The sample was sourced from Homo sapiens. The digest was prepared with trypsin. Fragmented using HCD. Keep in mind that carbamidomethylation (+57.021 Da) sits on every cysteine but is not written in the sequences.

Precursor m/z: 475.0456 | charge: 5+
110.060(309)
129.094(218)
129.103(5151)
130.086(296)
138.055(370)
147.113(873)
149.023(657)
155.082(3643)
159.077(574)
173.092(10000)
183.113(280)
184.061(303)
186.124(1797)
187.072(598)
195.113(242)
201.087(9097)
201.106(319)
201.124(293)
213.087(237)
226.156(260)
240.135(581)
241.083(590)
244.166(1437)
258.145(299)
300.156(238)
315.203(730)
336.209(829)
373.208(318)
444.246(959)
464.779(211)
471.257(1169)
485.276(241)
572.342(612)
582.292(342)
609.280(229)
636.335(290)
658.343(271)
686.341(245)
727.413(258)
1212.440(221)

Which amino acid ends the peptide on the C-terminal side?
K = lysine.

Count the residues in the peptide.
Residue count: 21.

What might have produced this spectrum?
AEVGKGEQKEEEEKEVKEAPK [99%]

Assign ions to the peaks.
129.103 y1-H2O; 130.086 y1-NH3; 147.113 y1; 159.077 int GE-CO; 173.092 a2; 186.124 int GK; 187.072 int GE; 201.087 b2; 226.156 y2-H2O; 240.135 int KE-H2O; 244.166 y2; 258.145 int KE; 300.156 b3; 315.203 y3; 336.209 y6 2+; 444.246 y4; 464.779 y8 2+; 485.276 b5; 572.342 y5; 658.343 y11 2+; 686.341 b18 3+

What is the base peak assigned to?
You are looking at a2 at m/z 173.092, which corresponds to the first 2 residues (AE), charge 1+, minus CO.